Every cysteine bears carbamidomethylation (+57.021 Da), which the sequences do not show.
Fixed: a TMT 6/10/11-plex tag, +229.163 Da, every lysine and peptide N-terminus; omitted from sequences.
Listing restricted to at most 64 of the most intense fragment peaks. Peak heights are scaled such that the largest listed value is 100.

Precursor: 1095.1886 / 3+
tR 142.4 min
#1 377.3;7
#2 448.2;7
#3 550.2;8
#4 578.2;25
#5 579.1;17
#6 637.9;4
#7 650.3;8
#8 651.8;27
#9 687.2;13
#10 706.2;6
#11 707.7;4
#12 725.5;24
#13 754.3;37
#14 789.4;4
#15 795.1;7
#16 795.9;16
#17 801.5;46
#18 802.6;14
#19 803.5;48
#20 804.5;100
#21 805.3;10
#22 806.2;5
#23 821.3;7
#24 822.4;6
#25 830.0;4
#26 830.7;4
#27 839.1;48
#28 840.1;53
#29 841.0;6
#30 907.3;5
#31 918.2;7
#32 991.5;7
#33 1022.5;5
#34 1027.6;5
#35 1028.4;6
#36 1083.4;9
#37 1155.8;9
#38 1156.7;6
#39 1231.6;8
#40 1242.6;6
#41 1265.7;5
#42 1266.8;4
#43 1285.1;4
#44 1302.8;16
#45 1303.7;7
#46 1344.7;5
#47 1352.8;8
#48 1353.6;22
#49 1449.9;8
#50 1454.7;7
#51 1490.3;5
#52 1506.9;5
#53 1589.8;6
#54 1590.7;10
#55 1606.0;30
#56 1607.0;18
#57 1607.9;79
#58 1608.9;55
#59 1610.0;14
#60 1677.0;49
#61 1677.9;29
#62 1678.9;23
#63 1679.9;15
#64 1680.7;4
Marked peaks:
377.3: y3
448.2: y4
550.2: b8^2
650.3: y6
725.5: b11^2
754.3: b12^2
801.5: b5
802.6: b5 iso1
803.5: y8-H2O or b13^2
804.5: y16^2
821.3: y8
839.1: b14^2
840.1: y17^2
918.2: y19^2
991.5: y20^2
1022.5: y10
1027.6: b7
1155.8: b9
1156.7: b9 iso1
1265.7: y12
1266.8: y12 iso1
1302.8: b10
1303.7: b10 iso1
1352.8: y13
1353.6: b25^2
1449.9: b11
1506.9: b12
1589.8: y16-H2O
1590.7: y16-NH3
1606.0: b13
1607.0: b13 iso1
1607.9: y16
1608.9: y16 iso1
1677.0: b14
1677.9: b14 iso1
Top hit: LCALNPEAGFFGVAPGTSNESNGNAMAAMR (confident)
Modifications: only the fixed ones | Chemical formula: C136[13C]4H220N39[15N]O45S3 | Share of listed intensity explained: 75% | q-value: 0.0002 | From protein: phosphoenolpyruvate carboxykinase (GTP) (PAPYR_1883, A0ABQ8UUK3) | Species: Paratrimastix pyriformis | Stretches of unproven order: L1-N5, P6-E7, P15-T17, N19-E20, S21-N22, G23-N24, A28-R30

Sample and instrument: Sample from Paratrimastix pyriformis. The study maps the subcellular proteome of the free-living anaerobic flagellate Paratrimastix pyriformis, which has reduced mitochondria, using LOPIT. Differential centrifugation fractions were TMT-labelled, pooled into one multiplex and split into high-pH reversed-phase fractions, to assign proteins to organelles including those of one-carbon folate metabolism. Recorded for this sample: material: cells; tmt channels: differential centrifugation subcellular fractions (LOPIT). The digest was prepared with trypsin. Spectra were recorded on Orbitrap Fusion using CID fragmentation. Fragment m/z values are accurate only to about 0.5.